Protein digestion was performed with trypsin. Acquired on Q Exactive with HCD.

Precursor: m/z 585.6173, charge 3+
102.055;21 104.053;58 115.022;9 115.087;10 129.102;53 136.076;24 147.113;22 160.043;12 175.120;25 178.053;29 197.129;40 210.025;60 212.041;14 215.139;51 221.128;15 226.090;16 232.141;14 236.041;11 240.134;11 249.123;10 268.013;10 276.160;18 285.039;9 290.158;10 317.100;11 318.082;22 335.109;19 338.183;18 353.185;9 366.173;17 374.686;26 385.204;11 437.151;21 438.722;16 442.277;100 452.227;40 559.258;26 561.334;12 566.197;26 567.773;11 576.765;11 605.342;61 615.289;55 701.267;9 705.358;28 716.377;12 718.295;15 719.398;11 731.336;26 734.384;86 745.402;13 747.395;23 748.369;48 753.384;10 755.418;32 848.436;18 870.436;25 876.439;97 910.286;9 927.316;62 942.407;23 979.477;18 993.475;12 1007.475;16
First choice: MPRPPPAEMPESMR(cit)K - 0.30
Fragment ions: 102.055 = imm E | 104.053 = imm M | 129.102 = y1-H2O | 147.113 = y1 | 290.158 = b5++ | 366.173 = y6-NH3++ | 374.686 = y6++ | 385.204 = b3 | 438.722 = b8++ | 719.398 = a7 | 731.336 = y6-NH3 | 747.395 = b7 | 748.369 = y6 | 876.439 = b8 | 1007.475 = b9